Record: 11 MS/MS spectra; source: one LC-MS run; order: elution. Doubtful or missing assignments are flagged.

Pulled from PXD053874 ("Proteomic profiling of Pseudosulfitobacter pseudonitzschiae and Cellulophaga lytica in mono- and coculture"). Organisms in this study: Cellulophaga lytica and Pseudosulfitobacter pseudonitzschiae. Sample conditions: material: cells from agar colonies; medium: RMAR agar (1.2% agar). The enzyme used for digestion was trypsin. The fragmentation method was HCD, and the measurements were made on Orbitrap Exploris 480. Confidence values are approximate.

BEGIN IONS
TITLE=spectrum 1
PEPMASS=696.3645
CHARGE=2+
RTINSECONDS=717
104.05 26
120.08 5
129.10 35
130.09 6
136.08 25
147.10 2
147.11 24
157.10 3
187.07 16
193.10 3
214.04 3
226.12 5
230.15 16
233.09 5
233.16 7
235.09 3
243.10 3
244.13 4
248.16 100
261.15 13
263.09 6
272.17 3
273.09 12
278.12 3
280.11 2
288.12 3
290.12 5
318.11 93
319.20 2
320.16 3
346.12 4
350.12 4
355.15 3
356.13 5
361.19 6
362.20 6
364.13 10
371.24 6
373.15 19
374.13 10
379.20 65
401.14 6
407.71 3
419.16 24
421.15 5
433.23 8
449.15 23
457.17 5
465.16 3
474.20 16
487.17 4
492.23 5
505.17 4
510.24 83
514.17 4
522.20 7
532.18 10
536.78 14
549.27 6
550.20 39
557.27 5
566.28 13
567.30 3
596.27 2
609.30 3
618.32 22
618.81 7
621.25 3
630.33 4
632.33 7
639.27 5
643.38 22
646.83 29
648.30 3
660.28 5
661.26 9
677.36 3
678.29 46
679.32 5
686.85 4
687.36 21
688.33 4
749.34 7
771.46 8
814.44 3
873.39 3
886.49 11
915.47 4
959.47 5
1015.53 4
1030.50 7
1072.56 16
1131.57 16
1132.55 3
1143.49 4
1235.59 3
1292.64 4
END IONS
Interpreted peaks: none
Match: not identified

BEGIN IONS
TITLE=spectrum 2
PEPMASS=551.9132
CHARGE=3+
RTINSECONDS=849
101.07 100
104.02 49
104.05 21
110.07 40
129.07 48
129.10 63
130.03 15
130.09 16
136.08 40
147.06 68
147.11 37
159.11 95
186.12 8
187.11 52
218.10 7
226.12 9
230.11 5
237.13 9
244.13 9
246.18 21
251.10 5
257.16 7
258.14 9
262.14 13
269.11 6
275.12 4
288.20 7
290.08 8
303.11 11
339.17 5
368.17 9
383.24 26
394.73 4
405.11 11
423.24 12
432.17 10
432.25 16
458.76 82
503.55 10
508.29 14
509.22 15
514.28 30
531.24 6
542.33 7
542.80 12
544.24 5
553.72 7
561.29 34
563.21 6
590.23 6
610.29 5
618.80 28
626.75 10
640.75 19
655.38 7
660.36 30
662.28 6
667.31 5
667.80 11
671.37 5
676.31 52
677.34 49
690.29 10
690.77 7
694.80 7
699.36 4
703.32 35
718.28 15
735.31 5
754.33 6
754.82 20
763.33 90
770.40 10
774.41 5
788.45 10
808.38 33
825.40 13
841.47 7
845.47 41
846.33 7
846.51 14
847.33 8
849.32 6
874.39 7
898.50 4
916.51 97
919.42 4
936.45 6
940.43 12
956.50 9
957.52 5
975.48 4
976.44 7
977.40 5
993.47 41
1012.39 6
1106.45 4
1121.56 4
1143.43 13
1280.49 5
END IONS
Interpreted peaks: 147.11 -> y1; 246.18 -> y2; 383.24 -> y3; 514.28 -> y4; 677.34 -> y5; 339.17 -> y5²⁺; 808.38 -> y6; 936.45 -> y7; 993.47 -> y8; 1121.56 -> y9; 561.29 -> y9²⁺; 618.80 -> y10²⁺; 676.31 -> y11²⁺; 763.33 -> y12²⁺; 509.22 -> y12³⁺; 129.07 -> b2; 303.11 -> b3; 718.28 -> b7; 846.33 -> b8; 129.10 -> y1-H2O; 130.09 -> y1-NH3; 919.42 -> y7-NH3; 976.44 -> y8-NH3; 610.29 -> y10-NH3²⁺; 667.31 -> y11-H2O²⁺; 667.80 -> y11-NH3²⁺; 754.33 -> y12-H2O²⁺; 754.82 -> y12-NH3²⁺; 101.07 -> a2; 275.12 -> a3; 690.29 -> a7; 186.12 -> int KG; 237.13 -> int HV; 244.13 -> int DK; 269.11 -> int MH; 290.08 -> int C[+71.0371]D; 405.11 -> int C[+71.0371]DD; 432.17 -> int YMH; 531.24 -> int YMHV; 563.21 -> int MYMH; 104.05 -> imm(M); 110.07 -> imm(H); 136.08 -> imm(Y)
Match: GAC[+71.0371]DDKGQMYMHVK
Estimated probability: 0.90
Likely also present: SVAGKVEGLDK/2 at m/z 551.81, with 187.11 -> b2; 258.14 -> b3; 262.14 -> y2; 432.25 -> y4; 542.33 -> b6; 660.36 -> y6; 671.37 -> b7; 788.45 -> y7; 845.47 -> y8; 916.51 -> y9; 956.50 -> b10

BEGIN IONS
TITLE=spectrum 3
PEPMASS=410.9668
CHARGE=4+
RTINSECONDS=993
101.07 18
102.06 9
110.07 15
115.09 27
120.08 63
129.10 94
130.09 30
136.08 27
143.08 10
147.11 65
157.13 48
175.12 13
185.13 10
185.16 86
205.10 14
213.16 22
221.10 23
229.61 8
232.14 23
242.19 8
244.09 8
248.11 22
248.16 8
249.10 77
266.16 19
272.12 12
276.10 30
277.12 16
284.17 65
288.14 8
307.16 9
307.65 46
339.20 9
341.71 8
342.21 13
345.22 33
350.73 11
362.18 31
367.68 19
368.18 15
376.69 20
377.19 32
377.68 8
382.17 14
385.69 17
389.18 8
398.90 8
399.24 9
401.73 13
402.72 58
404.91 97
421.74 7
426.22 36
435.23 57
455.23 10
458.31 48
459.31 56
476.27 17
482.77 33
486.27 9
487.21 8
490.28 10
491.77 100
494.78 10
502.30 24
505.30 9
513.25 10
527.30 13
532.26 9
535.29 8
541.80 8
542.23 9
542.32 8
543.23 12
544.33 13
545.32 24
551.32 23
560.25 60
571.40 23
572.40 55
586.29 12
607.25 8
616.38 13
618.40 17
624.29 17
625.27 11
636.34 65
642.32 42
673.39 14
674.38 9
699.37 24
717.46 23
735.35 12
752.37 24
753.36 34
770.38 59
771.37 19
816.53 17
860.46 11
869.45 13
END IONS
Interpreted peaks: 147.11 -> y1; 284.17 -> y2; 527.30 -> y4; 642.32 -> y5; 770.38 -> y6; 385.69 -> y6²⁺; 869.45 -> y7; 435.23 -> y7²⁺; 491.77 -> y8²⁺; 276.10 -> b2; 389.18 -> b3; 560.25 -> b5; 129.10 -> y1-H2O; 130.09 -> y1-NH3; 266.16 -> y2-H2O; 382.17 -> y3-NH3; 752.37 -> y6-H2O; 753.36 -> y6-NH3; 376.69 -> y6-H2O²⁺; 426.22 -> y7-H2O²⁺; 482.77 -> y8-H2O²⁺; 674.38 -> y12-H2O²⁺; 543.23 -> b5-NH3; 248.11 -> a2; 532.26 -> a5; 101.07 -> imm(Q); 110.07 -> imm(H)
Match: TC[+71.0371]LNGVLVQDKDHK
Estimated probability: 0.90

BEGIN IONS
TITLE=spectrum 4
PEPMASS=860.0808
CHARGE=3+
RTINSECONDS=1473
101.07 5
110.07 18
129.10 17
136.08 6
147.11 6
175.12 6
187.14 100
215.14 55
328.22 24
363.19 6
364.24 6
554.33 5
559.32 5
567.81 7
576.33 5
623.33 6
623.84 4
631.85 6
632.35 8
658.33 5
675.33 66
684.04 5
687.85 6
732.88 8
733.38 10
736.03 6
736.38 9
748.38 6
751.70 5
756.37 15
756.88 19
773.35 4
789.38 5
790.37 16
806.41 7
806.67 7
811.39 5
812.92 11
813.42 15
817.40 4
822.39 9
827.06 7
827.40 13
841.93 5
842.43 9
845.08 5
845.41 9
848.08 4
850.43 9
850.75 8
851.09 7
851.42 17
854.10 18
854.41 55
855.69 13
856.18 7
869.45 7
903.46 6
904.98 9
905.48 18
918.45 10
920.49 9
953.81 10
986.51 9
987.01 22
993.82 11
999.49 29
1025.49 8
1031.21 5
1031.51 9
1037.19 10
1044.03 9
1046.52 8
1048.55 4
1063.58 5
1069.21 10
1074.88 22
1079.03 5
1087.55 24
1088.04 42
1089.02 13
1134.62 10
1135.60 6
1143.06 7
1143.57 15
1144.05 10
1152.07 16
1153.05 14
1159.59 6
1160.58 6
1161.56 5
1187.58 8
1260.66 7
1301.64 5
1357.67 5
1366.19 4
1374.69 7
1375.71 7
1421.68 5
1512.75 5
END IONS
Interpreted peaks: none
Match: no peptide assigned
Several fragments fit a peptide of similar m/z: TILLHKENNAQSDYAIIHNTLQKDPTNSEK/4 at m/z 859.70, with 147.11 -> y1; 215.14 -> b2; 328.22 -> b3; 363.19 -> y3; 675.33 -> y6; 918.45 -> y8; 1134.62 -> b10; 1159.59 -> y10; 1374.69 -> y12

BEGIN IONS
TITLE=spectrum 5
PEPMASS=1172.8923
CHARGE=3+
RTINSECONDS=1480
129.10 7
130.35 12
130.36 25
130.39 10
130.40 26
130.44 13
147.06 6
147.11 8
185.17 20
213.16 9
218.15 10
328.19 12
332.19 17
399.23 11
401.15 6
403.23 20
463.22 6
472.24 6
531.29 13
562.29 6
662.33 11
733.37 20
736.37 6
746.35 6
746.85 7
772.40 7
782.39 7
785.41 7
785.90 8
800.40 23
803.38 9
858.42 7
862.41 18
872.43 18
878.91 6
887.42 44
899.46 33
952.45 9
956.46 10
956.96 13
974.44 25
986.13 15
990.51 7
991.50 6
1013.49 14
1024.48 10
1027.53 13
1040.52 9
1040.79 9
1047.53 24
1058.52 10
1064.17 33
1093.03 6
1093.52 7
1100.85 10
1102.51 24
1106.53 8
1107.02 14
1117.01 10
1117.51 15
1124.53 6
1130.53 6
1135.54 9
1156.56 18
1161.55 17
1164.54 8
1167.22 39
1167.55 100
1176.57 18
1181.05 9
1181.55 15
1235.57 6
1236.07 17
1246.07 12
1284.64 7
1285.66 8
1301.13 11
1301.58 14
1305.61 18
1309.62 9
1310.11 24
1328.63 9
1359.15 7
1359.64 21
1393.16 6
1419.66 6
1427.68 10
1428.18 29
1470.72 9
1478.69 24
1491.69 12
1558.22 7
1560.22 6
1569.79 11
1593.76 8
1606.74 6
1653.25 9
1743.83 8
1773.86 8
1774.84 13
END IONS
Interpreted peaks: 147.11 -> y1; 218.15 -> y2; 332.19 -> y3; 403.23 -> y4; 531.29 -> y5; 662.33 -> y6; 733.37 -> y7; 862.41 -> y8; 990.51 -> y9; 1047.53 -> y10; 1176.57 -> y11; 1305.61 -> y12; 1491.69 -> y13; 746.35 -> y13²⁺; 803.38 -> y14²⁺; 887.42 -> y16²⁺; 974.44 -> y17²⁺; 1117.01 -> y20²⁺; 1181.05 -> y21²⁺; 1309.62 -> y23²⁺; 1359.15 -> y24²⁺; 1427.68 -> y25²⁺; 213.16 -> b2; 328.19 -> b3; 399.23 -> b4; 562.29 -> b5; 800.40 -> b7; 899.46 -> b8; 1027.53 -> b9; 1156.56 -> b10; 1470.72 -> b13; 1569.79 -> b14; 785.41 -> b14²⁺; 1743.83 -> b15; 872.43 -> b15²⁺; 956.46 -> b17²⁺; 1013.49 -> b18²⁺; 1106.53 -> b19²⁺; 1235.57 -> b21²⁺; 1428.18 -> b25²⁺; 129.10 -> y1-H2O; 878.91 -> y16-NH3²⁺; 782.39 -> b7-H2O; 1419.66 -> b25-NH3²⁺; 185.17 -> a2; 772.40 -> a7; 1167.22 -> precursor-NH3³⁺; 746.85 -> y13²⁺+i; 956.96 -> b17²⁺+i; 1117.51 -> y20²⁺+i; 1167.55 -> precursor-NH3³⁺+i; 1181.55 -> y21²⁺+i; 1236.07 -> b21²⁺+i; 1310.11 -> y23²⁺+i; 1359.64 -> y24²⁺+i
Match: LVDAYTHVQEKGEVC[+71.0371]PANWEEGKEAMQANAK
Estimated probability: 0.90

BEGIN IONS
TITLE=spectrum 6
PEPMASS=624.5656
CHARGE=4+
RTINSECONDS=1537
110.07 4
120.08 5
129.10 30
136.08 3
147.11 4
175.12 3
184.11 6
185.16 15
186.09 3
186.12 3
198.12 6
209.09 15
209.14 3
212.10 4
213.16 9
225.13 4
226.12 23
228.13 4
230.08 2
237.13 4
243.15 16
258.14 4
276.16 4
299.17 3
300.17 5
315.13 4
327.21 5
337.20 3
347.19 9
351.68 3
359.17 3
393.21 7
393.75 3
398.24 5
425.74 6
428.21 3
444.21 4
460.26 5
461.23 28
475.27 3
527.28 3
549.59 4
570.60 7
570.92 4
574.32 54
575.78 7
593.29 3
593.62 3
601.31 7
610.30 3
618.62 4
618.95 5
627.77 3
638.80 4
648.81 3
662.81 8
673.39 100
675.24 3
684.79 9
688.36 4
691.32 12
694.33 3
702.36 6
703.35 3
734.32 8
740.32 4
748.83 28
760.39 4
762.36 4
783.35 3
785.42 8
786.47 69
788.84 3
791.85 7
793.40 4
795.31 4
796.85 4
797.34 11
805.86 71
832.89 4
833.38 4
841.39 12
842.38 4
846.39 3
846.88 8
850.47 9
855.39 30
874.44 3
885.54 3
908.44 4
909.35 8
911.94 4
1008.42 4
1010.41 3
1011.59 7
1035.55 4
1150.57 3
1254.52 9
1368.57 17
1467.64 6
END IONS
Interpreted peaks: 147.11 -> y1; 276.16 -> y2; 347.19 -> y3; 461.23 -> y4; 574.32 -> y5; 673.39 -> y6; 337.20 -> y6²⁺; 786.47 -> y7; 393.75 -> y7²⁺; 885.54 -> y8; 243.15 -> b2; 601.31 -> b5; 702.36 -> b6; 351.68 -> b6²⁺; 1035.55 -> b9; 1150.57 -> b10; 575.78 -> b10²⁺; 662.81 -> b11²⁺; 691.32 -> b12²⁺; 748.83 -> b13²⁺; 805.86 -> b14²⁺; 855.39 -> b15²⁺; 570.60 -> b15³⁺; 911.94 -> b16²⁺; 129.10 -> y1-H2O; 258.14 -> y2-H2O; 444.21 -> y4-NH3; 225.13 -> b2-H2O; 226.12 -> b2-NH3; 740.32 -> b13-NH3²⁺; 796.85 -> b14-H2O²⁺; 797.34 -> b14-NH3²⁺; 846.39 -> b15-H2O²⁺; 846.88 -> b15-NH3²⁺; 184.11 -> int PN-CO; 185.16 -> int VI-CO; 186.09 -> int NA; 209.14 -> int HV-CO; 212.10 -> int PN; 213.16 -> int VI; 228.13 -> int IN; 230.08 -> int DN; 237.13 -> int HV; 299.17 -> int INA; 315.13 -> int NAE; 327.21 -> int NVI; 359.17 -> int PNF; 398.24 -> int VINA; 428.21 -> int INAE; 694.33 -> int PNFTPH; 110.07 -> imm(H); 120.08 -> imm(F)
Match: NKPNFTPHVDC[+71.0371]GDNVIVINAEK
Estimated probability: 0.90

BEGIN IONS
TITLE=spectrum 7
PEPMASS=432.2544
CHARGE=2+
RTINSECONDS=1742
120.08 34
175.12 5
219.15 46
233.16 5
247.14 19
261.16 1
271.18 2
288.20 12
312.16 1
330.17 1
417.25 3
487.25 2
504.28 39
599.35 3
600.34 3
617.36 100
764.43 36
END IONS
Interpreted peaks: 175.12 -> y1; 417.25 -> y3; 617.36 -> y5; 247.14 -> b2; 599.35 -> y5-H2O; 600.34 -> y5-NH3; 219.15 -> a2; 120.08 -> imm(F)
Match: FVVTLER
Estimated probability: 0.35
Also possible: another sequence or form [0.65]

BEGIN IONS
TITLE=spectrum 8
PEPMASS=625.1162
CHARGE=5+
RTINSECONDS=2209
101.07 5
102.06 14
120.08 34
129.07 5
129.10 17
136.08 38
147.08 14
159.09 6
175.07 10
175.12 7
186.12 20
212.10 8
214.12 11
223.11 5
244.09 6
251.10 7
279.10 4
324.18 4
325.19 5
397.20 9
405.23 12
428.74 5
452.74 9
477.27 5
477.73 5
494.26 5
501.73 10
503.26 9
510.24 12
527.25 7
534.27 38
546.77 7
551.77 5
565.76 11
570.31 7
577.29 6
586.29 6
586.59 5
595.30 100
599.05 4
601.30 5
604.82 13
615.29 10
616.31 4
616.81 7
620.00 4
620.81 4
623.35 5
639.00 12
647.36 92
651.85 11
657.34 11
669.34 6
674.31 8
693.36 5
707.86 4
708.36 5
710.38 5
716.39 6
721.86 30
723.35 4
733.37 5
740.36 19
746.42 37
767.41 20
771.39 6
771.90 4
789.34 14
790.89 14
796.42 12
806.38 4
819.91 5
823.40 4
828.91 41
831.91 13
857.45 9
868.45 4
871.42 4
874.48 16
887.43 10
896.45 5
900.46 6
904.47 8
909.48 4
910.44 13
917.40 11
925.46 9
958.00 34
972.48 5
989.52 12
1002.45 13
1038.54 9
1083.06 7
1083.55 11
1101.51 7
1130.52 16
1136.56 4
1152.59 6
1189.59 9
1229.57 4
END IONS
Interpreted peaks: 175.12 -> y1; 623.35 -> y5; 710.38 -> y6; 767.41 -> y7; 904.47 -> y8; 452.74 -> y8²⁺; 503.26 -> y9²⁺; 546.77 -> y10²⁺; 1189.59 -> y11; 595.30 -> y11²⁺; 397.20 -> y11³⁺; 651.85 -> y12²⁺; 733.37 -> y13²⁺; 790.89 -> y14²⁺; 477.27 -> b8²⁺; 570.31 -> b9²⁺; 657.34 -> b10²⁺; 721.86 -> b11²⁺; 771.39 -> b12²⁺; 828.91 -> b13²⁺; 910.44 -> b14²⁺; 405.23 -> y3-H2O; 693.36 -> y6-NH3; 887.43 -> y8-NH3; 494.26 -> y9-H2O²⁺; 586.29 -> y11-H2O²⁺; 831.91 -> y15-NH3²⁺; 819.91 -> b13-H2O²⁺; 102.06 -> imm(E); 120.08 -> imm(F); 136.08 -> imm(Y); 159.09 -> imm(W)
Match: KTDEIRPIWC[+71.0371]EVDYLPSTHGSSIFTR
Estimated probability: 0.90
Likely also present: NVKDGPEFDQVLEMVR/3 at m/z 625.98, with 214.12 -> b2; 534.27 -> y4; 647.36 -> y5; 740.36 -> b7; 746.42 -> y6; 874.48 -> y7; 989.52 -> y8; 1002.45 -> b9; 1130.52 -> b10; 1229.57 -> b11

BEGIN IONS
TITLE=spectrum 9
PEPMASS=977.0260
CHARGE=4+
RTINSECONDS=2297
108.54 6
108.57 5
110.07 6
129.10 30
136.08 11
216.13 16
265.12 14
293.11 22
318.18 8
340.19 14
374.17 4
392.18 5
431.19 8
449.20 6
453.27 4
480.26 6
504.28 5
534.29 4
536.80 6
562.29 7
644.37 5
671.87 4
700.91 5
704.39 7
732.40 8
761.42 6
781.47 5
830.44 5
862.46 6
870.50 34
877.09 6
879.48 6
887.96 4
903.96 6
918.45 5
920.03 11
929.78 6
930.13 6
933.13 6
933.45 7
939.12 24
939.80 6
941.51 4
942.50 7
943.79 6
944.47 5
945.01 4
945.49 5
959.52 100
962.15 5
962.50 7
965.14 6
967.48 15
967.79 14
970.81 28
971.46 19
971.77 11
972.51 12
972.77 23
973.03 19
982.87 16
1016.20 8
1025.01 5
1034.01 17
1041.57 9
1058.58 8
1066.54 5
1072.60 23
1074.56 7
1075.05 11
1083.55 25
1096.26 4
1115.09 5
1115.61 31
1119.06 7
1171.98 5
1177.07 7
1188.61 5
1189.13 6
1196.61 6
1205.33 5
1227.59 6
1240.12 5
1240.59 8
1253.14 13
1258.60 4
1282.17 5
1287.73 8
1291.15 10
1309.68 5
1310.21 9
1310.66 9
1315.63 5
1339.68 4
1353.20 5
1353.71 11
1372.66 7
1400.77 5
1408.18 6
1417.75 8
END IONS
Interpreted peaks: 318.18 -> y3; 504.28 -> y5; 704.39 -> y7; 761.42 -> y8; 862.46 -> y9; 959.52 -> y10; 480.26 -> y10²⁺; 1072.60 -> y11; 536.80 -> y11²⁺; 1287.73 -> y13; 644.37 -> y13²⁺; 700.91 -> y14²⁺; 870.50 -> y17²⁺; 920.03 -> y18²⁺; 1041.57 -> y20²⁺; 1282.17 -> y24²⁺; 1339.68 -> y25²⁺; 1058.58 -> y30³⁺; 1096.26 -> y31³⁺; 1171.98 -> y34³⁺; 293.11 -> b2; 392.18 -> b3; 449.20 -> b4; 562.29 -> b5; 732.40 -> b7; 671.87 -> b13²⁺; 1034.01 -> b19²⁺; 1083.55 -> b20²⁺; 1188.61 -> b22²⁺; 1253.14 -> b23²⁺; 1309.68 -> b24²⁺; 1353.20 -> b25²⁺; 982.87 -> b27³⁺; 129.10 -> y1-H2O; 941.51 -> y10-H2O; 942.50 -> y10-NH3; 374.17 -> b3-H2O; 431.19 -> b4-H2O; 830.44 -> b16-NH3²⁺; 903.96 -> b17-NH3²⁺; 967.48 -> b18-H2O²⁺; 1025.01 -> b19-H2O²⁺; 1074.56 -> b20-H2O²⁺; 1075.05 -> b20-NH3²⁺; 265.12 -> a2; 534.29 -> a5; 972.51 -> precursor-H2O⁴⁺; 972.77 -> precursor-NH3⁴⁺; 216.13 -> int SK; 340.19 -> int PLE; 453.27 -> int PLEI; 136.08 -> imm(Y); 973.03 -> precursor-NH3⁴⁺+i; 1353.71 -> b25²⁺+i
Match: EYVGLGIKPAKADGNYFQDVPLEISKLPTGSLSVNGK
Estimated probability: 0.99
Precursor mass error: +3.2 ppm; Stretches of unproven order: E1-Y2, K8-A12, G14-F17, Q18-D19, P21-L22, S31-L32, S33-V34, N35-K37

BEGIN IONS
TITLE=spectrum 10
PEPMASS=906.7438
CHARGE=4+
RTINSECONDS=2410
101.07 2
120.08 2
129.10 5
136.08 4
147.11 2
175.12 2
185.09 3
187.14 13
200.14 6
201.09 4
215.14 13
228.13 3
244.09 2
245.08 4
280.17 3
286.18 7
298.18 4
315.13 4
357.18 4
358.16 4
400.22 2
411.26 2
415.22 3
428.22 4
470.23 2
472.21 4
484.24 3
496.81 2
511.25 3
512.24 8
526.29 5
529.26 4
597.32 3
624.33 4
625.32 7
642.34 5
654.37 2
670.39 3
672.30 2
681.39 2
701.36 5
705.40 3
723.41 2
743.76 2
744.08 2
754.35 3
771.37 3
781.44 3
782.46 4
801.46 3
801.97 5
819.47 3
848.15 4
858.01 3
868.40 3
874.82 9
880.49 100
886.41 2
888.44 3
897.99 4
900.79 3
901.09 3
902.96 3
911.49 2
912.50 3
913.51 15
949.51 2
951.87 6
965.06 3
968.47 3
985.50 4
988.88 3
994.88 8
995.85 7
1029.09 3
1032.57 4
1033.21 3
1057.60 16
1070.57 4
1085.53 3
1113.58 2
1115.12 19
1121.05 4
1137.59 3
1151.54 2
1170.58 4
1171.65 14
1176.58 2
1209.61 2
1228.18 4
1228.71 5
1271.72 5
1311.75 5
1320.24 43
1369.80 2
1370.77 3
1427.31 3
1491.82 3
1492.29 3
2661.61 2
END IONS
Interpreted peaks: 175.12 -> y1; 654.37 -> y6; 782.46 -> y7; 496.81 -> y9²⁺; 723.41 -> y13²⁺; 801.46 -> y14²⁺; 858.01 -> y15²⁺; 965.06 -> y17²⁺; 1029.09 -> y18²⁺; 1057.60 -> y19²⁺; 705.40 -> y19³⁺; 1115.12 -> y20²⁺; 1171.65 -> y21²⁺; 781.44 -> y21³⁺; 1228.18 -> y22²⁺; 1271.72 -> y23²⁺; 848.15 -> y23³⁺; 1320.24 -> y24²⁺; 880.49 -> y24³⁺; 913.51 -> y25³⁺; 1427.31 -> y26²⁺; 951.87 -> y26³⁺; 1491.82 -> y27²⁺; 994.88 -> y27³⁺; 1032.57 -> y28³⁺; 1070.57 -> y29³⁺; 1113.58 -> y30³⁺; 215.14 -> b2; 286.18 -> b3; 415.22 -> b4; 529.26 -> b5; 642.34 -> b6; 886.41 -> b8; 985.50 -> b9; 511.25 -> b5-H2O; 512.24 -> b5-NH3; 624.33 -> b6-H2O; 625.32 -> b6-NH3; 754.35 -> b7-NH3; 868.40 -> b8-H2O; 968.47 -> b9-NH3; 1151.54 -> b11-H2O; 187.14 -> a2; 185.09 -> int PS; 200.14 -> int KA; 201.09 -> int AE; 228.13 -> int NL; 244.09 -> int EN; 245.08 -> int ED; 280.17 -> int PSL-H2O; 298.18 -> int PSL; 315.13 -> int AEN; 357.18 -> int ENL; 358.16 -> int LED; 411.26 -> int PSLI; 428.22 -> int LAEN; 472.21 -> int NLED; 526.29 -> int PSLID; 101.07 -> imm(Q); 801.97 -> y14²⁺+i
Match: TLAENLEDVPSLIDGQDVIRPLENPIKATGHLR
Estimated probability: 0.99
Precursor mass error: +3.9 ppm; Stretches of unproven order: T1-L2, D17-V18, P21-N24, P25-I26, A28-L32

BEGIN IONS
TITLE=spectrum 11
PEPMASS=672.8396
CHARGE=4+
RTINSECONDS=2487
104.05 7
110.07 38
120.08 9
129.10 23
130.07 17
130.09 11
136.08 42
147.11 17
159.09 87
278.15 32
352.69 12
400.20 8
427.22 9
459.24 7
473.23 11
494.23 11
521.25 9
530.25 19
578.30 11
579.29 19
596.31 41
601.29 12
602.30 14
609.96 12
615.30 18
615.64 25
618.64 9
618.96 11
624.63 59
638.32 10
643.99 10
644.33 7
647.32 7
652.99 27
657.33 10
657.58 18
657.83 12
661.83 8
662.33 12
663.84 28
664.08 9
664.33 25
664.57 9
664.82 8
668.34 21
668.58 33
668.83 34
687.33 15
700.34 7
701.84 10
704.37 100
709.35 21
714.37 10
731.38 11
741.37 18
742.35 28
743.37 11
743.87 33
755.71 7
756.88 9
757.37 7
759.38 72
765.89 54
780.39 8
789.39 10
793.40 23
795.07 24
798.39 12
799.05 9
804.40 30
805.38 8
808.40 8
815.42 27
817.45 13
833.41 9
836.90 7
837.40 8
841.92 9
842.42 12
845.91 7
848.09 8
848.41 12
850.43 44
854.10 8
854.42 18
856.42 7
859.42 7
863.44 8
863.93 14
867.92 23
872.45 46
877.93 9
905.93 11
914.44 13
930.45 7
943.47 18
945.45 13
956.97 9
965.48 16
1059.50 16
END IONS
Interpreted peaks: none
Match: unknown